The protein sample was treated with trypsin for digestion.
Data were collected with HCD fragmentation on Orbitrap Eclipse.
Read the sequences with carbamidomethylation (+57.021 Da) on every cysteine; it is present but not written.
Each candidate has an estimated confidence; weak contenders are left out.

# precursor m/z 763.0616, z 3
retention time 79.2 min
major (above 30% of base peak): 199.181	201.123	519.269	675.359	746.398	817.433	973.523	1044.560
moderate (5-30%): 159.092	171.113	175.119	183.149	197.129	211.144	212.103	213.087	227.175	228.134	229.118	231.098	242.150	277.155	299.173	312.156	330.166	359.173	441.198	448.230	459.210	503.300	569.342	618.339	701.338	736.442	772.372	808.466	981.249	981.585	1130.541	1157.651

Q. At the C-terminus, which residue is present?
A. R (arginine).

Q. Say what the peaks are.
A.
675.36: y6
817.43: y8
746.40: y7
1044.56: y11
973.52: y10
201.12: a2
519.27: y4
229.12: b2
1130.54: b10
772.37: b7
441.20: b4-18
228.13: internal AGV
359.17: internal PNF
459.21: b4
159.09: imm W
312.16: b3-18
448.23: y3
175.12: y1
231.10: internal TE
242.15: internal IAG
618.34: y5
1157.65: y12
330.17: b3
171.11: internal VA
212.10: internal PN
701.34: b6
299.17: internal AGVA
213.09: internal TE-18

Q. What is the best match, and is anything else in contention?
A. DITELEAPNFIAGVAAGVASWR 99%

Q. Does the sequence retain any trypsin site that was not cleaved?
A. No site was missed.